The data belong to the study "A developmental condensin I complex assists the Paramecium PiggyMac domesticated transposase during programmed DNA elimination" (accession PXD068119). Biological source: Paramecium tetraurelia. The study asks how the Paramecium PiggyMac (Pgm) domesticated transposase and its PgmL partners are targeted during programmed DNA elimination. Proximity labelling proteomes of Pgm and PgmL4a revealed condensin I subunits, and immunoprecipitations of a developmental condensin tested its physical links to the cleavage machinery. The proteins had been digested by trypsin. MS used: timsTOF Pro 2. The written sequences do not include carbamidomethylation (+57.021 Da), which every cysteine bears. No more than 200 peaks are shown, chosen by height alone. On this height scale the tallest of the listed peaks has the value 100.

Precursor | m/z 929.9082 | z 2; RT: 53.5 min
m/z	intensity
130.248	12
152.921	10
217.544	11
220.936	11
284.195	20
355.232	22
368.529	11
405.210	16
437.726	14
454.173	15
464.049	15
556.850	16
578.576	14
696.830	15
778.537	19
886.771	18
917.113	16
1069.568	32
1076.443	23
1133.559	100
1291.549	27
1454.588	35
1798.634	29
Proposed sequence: QYLYSQCESYFTNR
Chance of being right: 0.60
Neutral mass: 1857.802 Da
Ion assignments:
b3 405.210
y8 1076.443
y10 1291.549
y11 1454.588